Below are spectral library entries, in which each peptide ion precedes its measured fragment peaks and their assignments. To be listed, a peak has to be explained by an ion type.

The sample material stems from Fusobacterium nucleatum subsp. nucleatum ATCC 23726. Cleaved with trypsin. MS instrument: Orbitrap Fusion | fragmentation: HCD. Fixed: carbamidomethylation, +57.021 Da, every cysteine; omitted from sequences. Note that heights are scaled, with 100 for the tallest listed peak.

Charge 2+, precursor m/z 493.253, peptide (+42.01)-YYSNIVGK
129.102 25 y1-H2O
130.086 9 y1-NH3
136.076 39 Imm-Y
147.113 16 y1
178.087 100 a1
185.165 12 internal IV-CO
186.124 6 y2-H2O
200.140 4 internal NI-CO
202.083 18 internal SN
204.135 29 y2
213.160 15 internal IV
228.137 3 internal NI
303.204 22 y3
315.168 24 internal SNI
341.153 26 a2
347.139 3 internal YSN-H2O
351.138 4 b2-H2O
365.148 7 internal YSN
369.149 8 b2
414.239 4 internal SNIV
416.289 5 y4
438.172 5 b3-H2O
456.174 3 b3
530.331 7 y5
552.213 4 b4-H2O
570.230 3 b4
617.367 26 y6
683.312 4 b5
780.432 9 y7
Match confidence: 90%